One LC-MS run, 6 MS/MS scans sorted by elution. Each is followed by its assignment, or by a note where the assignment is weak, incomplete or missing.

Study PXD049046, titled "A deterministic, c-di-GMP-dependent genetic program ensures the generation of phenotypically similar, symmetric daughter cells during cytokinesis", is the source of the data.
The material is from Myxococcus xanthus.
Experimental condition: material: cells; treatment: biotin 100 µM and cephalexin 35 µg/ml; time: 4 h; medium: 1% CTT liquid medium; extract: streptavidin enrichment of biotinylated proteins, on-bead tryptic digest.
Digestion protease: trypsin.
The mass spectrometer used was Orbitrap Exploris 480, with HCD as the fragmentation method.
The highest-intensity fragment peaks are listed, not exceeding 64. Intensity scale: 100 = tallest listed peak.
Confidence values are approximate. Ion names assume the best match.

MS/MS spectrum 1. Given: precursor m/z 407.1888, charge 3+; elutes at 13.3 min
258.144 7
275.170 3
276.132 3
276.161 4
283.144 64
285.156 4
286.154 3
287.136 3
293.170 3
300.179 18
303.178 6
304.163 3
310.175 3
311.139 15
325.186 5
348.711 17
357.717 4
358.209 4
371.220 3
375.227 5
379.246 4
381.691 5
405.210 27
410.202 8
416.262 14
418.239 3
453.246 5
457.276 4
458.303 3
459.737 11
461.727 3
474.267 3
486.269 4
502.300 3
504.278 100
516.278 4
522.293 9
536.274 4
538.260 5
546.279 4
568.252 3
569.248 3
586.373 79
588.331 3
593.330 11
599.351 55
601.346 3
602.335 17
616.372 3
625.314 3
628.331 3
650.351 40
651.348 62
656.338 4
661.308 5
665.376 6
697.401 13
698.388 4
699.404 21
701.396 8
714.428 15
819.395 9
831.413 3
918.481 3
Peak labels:
m/z 546.279: y4
m/z 661.308: y5
m/z 831.413: y7
Leading candidate: IC[+57.0215]DGLDYAHR
Certainty: 0.75
Alternative assignments: LC[+57.0215]DGLDYAHR (0.10)

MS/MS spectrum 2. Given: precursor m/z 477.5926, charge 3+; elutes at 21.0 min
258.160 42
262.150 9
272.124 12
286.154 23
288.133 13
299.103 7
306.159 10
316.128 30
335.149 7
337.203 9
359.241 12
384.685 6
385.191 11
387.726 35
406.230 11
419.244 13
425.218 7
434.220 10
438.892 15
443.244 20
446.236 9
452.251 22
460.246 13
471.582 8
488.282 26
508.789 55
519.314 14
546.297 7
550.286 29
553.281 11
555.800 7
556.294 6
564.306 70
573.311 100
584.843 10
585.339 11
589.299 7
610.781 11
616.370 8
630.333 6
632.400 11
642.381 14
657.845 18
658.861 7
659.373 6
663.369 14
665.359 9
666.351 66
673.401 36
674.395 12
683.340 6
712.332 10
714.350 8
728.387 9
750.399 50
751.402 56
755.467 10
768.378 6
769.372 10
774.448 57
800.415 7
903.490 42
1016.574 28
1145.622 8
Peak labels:
m/z 359.241: y3
m/z 488.282: y4
m/z 616.370: y5
m/z 673.401: y6
m/z 337.203: y6(2+)
m/z 774.448: y7
m/z 387.726: y7(2+)
m/z 903.490: y8
m/z 452.251: y8(2+)
m/z 1016.574: y9
m/z 508.789: y9(2+)
m/z 1145.622: y10
m/z 573.311: y10(2+)
m/z 666.351: y11(2+)
m/z 286.154: b2
m/z 443.244: y8-18(2+)
m/z 564.306: y10-18(2+)
m/z 657.845: y11-17(2+)
m/z 258.160: a2
m/z 288.133: internal WE-28
m/z 316.128: internal WE
Leading candidate: VWELETGKELAR
Certainty: 0.99
Alternative assignments: none
Modified residues: none; Backbone bonds with an ion: 9 of 11; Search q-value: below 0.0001

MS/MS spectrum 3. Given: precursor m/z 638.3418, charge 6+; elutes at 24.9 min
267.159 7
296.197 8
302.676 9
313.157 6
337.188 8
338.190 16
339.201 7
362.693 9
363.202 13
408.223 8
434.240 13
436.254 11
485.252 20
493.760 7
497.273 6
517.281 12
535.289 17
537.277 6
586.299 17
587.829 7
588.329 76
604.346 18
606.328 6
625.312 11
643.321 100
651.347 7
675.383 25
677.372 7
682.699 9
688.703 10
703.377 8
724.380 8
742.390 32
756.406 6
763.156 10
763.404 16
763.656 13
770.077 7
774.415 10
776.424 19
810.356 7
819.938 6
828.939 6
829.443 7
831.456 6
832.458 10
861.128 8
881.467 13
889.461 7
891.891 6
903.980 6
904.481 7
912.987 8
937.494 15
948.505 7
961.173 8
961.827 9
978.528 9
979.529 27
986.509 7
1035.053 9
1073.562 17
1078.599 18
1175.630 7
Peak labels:
m/z 485.252: y3
m/z 586.299: y4
m/z 643.321: y5
m/z 742.390: y6
m/z 889.461: y7
m/z 986.509: y8
m/z 493.760: y8(2+)
m/z 537.277: y9(2+)
m/z 881.467: y24(3+)
m/z 937.494: y26(3+)
m/z 961.173: y27(3+)
m/z 339.201: b4
m/z 436.254: b5
m/z 604.346: b7
m/z 675.383: b8
m/z 979.529: b31(3+)
m/z 625.312: y5-18
m/z 313.157: y5-18(2+)
m/z 724.380: y6-18
m/z 362.693: y6-18(2+)
m/z 831.456: b19-18(2+)
m/z 337.188: internal AAPP
m/z 363.202: internal APPP
m/z 408.223: internal PAAPA
m/z 434.240: internal PPPAA
m/z 497.273: internal PAAEK
m/z 535.289: internal PPPAAT
Leading candidate: VAAPPPAATPAAPAPAAEKPVEKPGHQVTSPFVGTFYR
Certainty: 0.90
Alternative assignments: none
Modified residues: none; Backbone bonds with an ion: 14 of 37; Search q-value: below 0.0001

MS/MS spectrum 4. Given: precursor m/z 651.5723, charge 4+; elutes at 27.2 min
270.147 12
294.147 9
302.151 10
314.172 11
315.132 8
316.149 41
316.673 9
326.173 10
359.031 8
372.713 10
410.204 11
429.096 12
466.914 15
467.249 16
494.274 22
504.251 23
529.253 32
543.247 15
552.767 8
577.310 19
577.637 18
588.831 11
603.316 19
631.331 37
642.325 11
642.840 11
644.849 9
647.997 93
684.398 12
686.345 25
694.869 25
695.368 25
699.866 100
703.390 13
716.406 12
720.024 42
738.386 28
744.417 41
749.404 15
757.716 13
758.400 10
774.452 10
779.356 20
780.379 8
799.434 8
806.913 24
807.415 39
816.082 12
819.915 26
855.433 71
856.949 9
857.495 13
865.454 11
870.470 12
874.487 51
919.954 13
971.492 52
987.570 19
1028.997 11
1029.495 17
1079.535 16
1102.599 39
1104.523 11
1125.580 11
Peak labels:
m/z 494.274: y4
m/z 631.331: y5
m/z 744.417: y6
m/z 372.713: y6(2+)
m/z 857.495: y7
m/z 644.849: y11(2+)
m/z 865.454: y15(2+)
m/z 577.310: y15(3+)
m/z 971.492: y17(2+)
m/z 647.997: y17(3+)
m/z 1028.997: y18(2+)
m/z 686.345: y18(3+)
m/z 1079.535: y19(2+)
m/z 720.024: y19(3+)
m/z 757.716: y20(3+)
m/z 856.949: y15-17(2+)
m/z 315.132: b4-18
m/z 529.253: b6-18
m/z 1029.495: y18(2+) isotope
Leading candidate: GTSSLTDPDGRPMPGNYILHATFR
Certainty: 0.90
Alternative assignments: none
Modified residues: none; Backbone bonds with an ion: 10 of 23; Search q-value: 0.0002

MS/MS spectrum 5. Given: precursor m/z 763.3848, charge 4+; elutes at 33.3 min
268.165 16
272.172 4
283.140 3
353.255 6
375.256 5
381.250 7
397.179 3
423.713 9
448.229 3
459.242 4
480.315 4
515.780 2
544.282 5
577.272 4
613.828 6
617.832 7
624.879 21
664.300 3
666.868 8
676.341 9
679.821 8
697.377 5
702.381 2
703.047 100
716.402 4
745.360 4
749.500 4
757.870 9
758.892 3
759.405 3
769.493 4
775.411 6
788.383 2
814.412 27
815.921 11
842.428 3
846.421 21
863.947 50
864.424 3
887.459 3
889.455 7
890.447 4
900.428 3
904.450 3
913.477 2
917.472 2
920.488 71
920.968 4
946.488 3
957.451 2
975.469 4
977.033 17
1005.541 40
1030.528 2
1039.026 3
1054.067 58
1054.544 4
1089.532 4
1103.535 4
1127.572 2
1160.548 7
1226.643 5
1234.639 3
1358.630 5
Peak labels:
m/z 846.421: y8
m/z 423.713: y8(2+)
m/z 975.469: y9
m/z 1103.535: y10
m/z 1160.548: y11
m/z 917.472: b8
m/z 459.242: b8(2+)
m/z 515.780: b9(2+)
m/z 1234.639: b11
m/z 617.832: b11(2+)
m/z 758.892: b14(2+)
m/z 815.921: b15(2+)
m/z 544.282: b15(3+)
m/z 889.455: b16(2+)
m/z 957.451: y9-18
m/z 900.428: y17-17(2+)
Leading candidate: KRAEGFEVLGFPANNFLGQEPGSESEIK
Certainty: 0.90
Alternative assignments: none
Modified residues: none; Backbone bonds with an ion: 10 of 27; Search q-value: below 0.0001

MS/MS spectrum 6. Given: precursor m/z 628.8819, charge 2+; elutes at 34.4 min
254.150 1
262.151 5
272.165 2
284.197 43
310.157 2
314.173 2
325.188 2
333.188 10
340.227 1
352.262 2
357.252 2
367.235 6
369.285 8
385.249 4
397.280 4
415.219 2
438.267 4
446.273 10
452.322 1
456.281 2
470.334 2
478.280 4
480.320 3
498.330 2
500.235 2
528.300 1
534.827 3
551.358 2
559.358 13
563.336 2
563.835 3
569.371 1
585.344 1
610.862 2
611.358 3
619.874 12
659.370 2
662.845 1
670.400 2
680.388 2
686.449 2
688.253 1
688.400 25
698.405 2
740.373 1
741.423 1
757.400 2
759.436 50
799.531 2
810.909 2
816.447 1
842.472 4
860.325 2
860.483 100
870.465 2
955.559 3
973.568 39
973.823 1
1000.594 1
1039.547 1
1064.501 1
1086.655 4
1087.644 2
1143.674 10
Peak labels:
m/z 262.151: y2
m/z 333.188: y3
m/z 446.273: y4
m/z 559.358: y5
m/z 688.400: y6
m/z 759.436: y7
m/z 860.483: y8
m/z 973.568: y9
m/z 1086.655: y10
m/z 1143.674: y11
m/z 284.197: b3
m/z 397.280: b4
m/z 498.330: b5
m/z 569.371: b6
m/z 698.405: b7
m/z 741.423: y7-18
m/z 842.472: y8-18
m/z 955.559: y9-18
m/z 478.280: y9-18(2+)
m/z 534.827: y10-18(2+)
m/z 563.336: y11-18(2+)
m/z 480.320: b5-18
m/z 551.358: b6-18
m/z 369.285: a4
m/z 470.334: a5
m/z 619.874: prec-18(2+)
m/z 314.173: internal AEL
m/z 415.219: internal LTAE
m/z 563.835: y11-18(2+) isotope
Leading candidate: LGLLTAELLASR
Certainty: 0.99
Alternative assignments: none
Modified residues: none; Backbone bonds with an ion: 10 of 11; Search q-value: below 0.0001